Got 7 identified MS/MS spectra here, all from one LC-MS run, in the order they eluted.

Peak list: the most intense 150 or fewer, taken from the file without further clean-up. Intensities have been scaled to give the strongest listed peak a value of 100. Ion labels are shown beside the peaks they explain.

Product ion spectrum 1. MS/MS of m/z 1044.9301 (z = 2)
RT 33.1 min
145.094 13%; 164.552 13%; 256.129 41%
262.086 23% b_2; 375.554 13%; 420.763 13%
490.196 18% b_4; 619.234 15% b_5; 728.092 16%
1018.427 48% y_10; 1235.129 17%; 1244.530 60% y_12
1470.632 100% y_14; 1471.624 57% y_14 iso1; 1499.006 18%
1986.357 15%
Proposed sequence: SC[Propionamide]VEEPEPEPEATEGDGDK (90%)

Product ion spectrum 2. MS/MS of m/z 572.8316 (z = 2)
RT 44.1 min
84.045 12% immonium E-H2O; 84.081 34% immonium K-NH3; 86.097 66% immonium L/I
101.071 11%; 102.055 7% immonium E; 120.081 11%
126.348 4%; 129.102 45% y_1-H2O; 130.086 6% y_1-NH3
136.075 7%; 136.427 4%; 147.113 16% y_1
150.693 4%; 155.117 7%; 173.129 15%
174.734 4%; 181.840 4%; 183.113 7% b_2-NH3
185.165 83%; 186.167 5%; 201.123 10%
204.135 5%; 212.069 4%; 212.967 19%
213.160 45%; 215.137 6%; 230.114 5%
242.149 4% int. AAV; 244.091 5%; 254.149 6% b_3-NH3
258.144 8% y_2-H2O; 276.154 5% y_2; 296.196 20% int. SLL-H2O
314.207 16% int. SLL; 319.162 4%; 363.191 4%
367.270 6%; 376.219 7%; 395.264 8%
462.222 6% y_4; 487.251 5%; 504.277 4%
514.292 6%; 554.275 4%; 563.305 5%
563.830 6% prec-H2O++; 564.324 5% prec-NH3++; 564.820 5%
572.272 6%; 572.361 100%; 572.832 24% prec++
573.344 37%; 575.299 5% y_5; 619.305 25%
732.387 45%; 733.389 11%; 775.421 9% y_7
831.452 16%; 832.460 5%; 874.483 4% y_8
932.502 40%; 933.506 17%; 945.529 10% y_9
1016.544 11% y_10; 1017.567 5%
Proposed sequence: KAAVSLLGEEK (99%)

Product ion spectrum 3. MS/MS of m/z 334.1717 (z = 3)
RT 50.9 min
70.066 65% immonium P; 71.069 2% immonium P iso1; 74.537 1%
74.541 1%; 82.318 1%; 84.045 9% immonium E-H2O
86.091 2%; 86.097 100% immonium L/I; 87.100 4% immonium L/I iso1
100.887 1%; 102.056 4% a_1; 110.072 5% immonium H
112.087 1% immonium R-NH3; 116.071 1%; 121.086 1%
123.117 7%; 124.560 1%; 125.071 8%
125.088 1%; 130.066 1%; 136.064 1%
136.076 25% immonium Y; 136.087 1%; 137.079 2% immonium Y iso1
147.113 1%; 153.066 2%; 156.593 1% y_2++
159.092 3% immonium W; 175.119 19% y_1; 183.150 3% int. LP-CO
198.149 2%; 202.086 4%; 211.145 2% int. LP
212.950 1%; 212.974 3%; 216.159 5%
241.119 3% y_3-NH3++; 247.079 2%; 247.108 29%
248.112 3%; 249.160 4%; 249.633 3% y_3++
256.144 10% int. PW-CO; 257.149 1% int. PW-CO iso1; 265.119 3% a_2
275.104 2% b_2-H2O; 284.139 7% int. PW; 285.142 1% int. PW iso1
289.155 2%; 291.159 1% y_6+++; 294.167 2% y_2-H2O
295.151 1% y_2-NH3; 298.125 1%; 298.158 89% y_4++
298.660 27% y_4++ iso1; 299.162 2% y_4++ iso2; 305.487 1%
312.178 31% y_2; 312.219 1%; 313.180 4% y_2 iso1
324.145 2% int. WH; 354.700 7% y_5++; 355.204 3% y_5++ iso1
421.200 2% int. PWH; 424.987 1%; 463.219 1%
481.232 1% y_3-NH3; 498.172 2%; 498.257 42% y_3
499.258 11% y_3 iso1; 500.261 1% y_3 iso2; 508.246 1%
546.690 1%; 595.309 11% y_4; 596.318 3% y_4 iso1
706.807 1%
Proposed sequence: EYLPWHR (99%)

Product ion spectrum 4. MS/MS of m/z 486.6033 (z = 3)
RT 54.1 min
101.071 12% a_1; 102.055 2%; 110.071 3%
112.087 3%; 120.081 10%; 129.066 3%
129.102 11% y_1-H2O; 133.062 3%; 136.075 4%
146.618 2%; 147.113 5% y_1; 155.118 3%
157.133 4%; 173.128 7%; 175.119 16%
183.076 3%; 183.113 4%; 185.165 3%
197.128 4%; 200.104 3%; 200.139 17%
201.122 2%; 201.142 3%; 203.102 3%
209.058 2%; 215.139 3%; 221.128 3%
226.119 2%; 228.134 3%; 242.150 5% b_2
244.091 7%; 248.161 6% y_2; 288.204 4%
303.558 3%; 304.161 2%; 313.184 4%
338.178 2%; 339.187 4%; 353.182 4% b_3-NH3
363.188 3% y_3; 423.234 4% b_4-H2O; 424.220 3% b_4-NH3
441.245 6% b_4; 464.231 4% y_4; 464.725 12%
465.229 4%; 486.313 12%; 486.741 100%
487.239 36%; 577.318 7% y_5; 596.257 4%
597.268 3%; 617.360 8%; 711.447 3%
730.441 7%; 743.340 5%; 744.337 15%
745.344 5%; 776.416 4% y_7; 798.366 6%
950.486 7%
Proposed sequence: QLQALQAQLTDTK (99%)

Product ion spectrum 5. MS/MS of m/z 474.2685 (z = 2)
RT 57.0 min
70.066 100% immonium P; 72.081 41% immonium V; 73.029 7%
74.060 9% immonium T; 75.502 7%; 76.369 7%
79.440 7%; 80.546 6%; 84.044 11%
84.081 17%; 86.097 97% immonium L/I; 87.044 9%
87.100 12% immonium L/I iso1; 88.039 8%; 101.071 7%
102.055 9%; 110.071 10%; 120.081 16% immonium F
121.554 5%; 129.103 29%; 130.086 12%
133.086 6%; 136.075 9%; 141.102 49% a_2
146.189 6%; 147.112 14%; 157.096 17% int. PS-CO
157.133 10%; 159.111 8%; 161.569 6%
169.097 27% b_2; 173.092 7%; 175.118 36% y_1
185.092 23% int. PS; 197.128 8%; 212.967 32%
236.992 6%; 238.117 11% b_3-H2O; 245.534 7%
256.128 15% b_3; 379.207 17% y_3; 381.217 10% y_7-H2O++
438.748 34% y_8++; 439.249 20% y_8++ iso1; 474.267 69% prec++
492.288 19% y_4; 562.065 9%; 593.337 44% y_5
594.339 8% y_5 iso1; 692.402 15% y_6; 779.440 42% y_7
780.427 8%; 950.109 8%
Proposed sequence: APSVTLGFR (99%)

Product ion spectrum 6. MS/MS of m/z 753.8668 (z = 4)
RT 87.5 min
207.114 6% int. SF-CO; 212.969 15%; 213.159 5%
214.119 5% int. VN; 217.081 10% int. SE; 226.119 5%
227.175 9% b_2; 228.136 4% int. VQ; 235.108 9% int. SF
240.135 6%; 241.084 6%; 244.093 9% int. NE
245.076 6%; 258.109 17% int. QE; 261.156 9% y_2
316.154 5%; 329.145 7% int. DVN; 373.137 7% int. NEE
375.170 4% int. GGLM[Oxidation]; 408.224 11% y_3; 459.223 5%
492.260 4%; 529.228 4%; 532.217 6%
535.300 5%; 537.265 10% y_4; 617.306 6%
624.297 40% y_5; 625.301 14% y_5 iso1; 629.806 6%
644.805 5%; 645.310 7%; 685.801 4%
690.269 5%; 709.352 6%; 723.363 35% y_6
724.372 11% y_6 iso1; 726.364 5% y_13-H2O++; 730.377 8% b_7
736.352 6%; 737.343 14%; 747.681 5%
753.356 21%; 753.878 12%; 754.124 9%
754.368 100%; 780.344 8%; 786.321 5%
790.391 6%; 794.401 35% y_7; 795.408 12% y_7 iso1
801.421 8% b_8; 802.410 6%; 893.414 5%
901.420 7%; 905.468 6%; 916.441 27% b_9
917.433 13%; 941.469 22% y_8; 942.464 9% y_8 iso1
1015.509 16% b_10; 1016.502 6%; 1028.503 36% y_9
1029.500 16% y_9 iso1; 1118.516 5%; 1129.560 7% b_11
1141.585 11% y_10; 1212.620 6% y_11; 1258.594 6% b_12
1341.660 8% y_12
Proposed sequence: LLGGLM[Oxidation]EADVNEEGVQEALSFAVSEFNK (99%)

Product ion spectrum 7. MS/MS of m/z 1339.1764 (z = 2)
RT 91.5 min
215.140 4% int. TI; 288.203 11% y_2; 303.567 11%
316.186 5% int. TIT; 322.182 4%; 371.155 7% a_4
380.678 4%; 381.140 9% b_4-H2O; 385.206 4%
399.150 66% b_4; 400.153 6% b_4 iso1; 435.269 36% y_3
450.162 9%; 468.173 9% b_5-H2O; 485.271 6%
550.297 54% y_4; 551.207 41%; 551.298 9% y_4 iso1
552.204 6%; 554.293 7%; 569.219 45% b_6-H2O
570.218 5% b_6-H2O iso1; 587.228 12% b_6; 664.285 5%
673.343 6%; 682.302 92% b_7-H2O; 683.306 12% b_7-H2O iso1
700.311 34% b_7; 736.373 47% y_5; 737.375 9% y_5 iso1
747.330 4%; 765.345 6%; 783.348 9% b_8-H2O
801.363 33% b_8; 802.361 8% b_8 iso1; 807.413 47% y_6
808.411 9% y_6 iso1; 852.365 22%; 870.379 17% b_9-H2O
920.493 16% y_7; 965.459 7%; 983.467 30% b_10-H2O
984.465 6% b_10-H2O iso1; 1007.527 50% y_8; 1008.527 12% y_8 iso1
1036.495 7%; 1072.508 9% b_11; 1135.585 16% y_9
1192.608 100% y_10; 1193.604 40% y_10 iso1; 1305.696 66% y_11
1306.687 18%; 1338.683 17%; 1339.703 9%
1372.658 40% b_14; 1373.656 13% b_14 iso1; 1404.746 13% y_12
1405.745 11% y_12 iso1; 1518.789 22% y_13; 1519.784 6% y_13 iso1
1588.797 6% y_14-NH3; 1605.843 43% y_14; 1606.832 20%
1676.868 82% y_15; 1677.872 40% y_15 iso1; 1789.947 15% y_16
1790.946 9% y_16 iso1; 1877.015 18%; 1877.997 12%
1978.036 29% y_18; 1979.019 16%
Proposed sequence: [Gln->pyro-Glu]-QDATSTITSIASNVIGQSLAWDFIR (99%)

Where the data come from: The sample was taken from Bos taurus. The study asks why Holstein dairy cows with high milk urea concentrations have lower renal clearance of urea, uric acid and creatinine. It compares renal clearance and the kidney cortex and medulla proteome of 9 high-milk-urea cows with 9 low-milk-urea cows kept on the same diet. The sample: strain: German Holstein; material: kidney cortex and medulla; medium: total mixed ration, 15% crude protein. Digestion: trypsin. Spectra were acquired on Q Exactive HF.